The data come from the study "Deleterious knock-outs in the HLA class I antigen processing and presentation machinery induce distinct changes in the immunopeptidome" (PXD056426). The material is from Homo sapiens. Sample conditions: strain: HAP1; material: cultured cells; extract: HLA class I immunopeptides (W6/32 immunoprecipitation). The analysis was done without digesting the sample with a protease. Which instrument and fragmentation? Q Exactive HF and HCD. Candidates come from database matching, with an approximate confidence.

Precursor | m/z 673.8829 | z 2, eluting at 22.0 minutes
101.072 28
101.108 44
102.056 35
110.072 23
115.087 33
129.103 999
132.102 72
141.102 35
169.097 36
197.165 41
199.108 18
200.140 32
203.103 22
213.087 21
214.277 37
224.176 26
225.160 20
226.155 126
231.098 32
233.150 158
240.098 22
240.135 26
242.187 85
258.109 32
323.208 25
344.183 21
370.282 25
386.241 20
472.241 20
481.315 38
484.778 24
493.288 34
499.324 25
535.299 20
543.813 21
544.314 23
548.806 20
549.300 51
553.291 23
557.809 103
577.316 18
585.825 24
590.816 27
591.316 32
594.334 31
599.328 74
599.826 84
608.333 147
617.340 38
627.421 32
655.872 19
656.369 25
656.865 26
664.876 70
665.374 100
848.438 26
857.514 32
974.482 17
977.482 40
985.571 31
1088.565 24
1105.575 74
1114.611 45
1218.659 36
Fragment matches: 101.072: immonium Q; 101.108: a1; 102.056: immonium E; 132.102: y1; 203.103: int(TE-CO); 213.087: int(TE-H2O); 224.176: b2-H2O; 225.160: b2-NH3; 231.098: int(TE); 233.150: y2; 240.098: int(EQ-H2O); 242.187: b2; 258.109: int(EQ); 344.183: y3-H2O; 370.282: b3; 386.241: int(KEK); 472.241: y4-H2O; 481.315: b4-H2O; 484.778: b8-NH3^2; 493.288: b8^2; 499.324: b4; 548.806: b9-H2O^2; 549.300: b9-NH3^2; 553.291: y9^2; 557.809: b9^2; 599.328: b10-H2O^2; 599.826: b10-NH3^2; 608.333: b10^2; 627.421: b5; 664.876: prec-H2O^2; 665.374: prec-NH3^2; 848.438: y7; 857.514: b7; 977.482: y8; 985.571: b8; 1105.575: y9; 1114.611: b9; 1218.659: y10
Likeliest peptide: KLKEKTEQETL - confident, 99%
Modified residues: none | Theoretical neutral mass: 1345.7453 Da | Precursor error: +4.4 ppm | Matched intensity: 50% | Bond coverage: 9 of 10 | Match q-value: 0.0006 | Protein's organism: Homo sapiens | Order taken from the database: T6-E7